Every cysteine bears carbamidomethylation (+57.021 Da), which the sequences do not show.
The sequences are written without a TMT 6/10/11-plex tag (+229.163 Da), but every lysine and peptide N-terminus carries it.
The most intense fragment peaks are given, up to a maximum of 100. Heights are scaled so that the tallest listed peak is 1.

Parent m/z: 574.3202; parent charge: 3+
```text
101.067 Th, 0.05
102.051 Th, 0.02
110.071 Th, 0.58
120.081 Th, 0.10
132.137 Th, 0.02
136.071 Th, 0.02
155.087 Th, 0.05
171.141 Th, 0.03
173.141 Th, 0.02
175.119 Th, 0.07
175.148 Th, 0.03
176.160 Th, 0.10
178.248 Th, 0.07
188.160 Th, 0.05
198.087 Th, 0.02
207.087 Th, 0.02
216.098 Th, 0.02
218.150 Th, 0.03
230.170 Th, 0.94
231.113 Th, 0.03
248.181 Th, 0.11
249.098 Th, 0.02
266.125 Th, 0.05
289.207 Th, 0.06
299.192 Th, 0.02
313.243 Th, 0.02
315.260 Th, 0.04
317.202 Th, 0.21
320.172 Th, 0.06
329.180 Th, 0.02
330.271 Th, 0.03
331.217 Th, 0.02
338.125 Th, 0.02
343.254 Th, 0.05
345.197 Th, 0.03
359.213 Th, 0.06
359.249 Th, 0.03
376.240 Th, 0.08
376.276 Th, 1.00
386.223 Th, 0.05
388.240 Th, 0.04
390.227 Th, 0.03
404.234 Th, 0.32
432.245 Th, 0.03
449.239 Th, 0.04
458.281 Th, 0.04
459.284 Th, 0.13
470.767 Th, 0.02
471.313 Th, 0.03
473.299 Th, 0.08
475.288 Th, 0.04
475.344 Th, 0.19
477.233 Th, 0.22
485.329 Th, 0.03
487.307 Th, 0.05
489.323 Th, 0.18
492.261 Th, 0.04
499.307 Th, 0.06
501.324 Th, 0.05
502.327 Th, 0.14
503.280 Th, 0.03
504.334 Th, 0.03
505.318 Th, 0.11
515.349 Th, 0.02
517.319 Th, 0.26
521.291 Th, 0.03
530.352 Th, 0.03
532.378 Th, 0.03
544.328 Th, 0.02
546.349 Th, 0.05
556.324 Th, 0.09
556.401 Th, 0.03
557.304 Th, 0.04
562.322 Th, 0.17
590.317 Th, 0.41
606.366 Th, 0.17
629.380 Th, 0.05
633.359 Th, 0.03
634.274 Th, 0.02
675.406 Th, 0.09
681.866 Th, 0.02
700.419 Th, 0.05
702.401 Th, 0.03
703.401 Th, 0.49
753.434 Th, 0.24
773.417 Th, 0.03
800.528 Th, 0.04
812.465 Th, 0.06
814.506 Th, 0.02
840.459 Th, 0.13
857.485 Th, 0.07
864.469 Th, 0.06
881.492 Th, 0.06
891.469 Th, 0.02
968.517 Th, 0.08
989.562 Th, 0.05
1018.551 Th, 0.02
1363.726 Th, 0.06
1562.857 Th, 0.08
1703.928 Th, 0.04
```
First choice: SCLLHQFTEK [0.99]
PTMs: only the fixed ones | Elemental formula: C71[13C]8H127N17[15N]2O21S | Calculated mass: 1719.9384 Da | Bonds covered: 9 of 9 | Organism: Homo sapiens
Peak annotations:
| m/z | ion |
|---|---|
| 110.071 | immonium H |
| 120.081 | immonium F |
| 230.170 | cleaved tag |
| 266.125 | internal HQ |
| 289.207 | a1 |
| 317.202 | b1 |
| 359.249 | y1-NH3 |
| 376.276 | y1 |
| 432.245 | y5-H2O^2 |
| 449.239 | a2 |
| 477.233 | b2 |
| 487.307 | y2-H2O |
| 505.318 | y2 |
| 562.322 | a3 |
| 590.317 | b3 |
| 606.366 | y3 |
| 675.406 | a4 |
| 703.401 | b4 |
| 753.434 | y4 |
| 812.465 | a5 |
| 840.459 | b5 |
| 864.469 | y5-NH3 |
| 881.492 | y5 |
| 968.517 | b6 |
| 1018.551 | y6 |

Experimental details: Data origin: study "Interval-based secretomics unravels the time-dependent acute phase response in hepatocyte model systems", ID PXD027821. Biological source: Homo sapiens. Recorded for this sample: material: secretome (cell culture supernatant). Digestion: trypsin. Spectra from Q Exactive.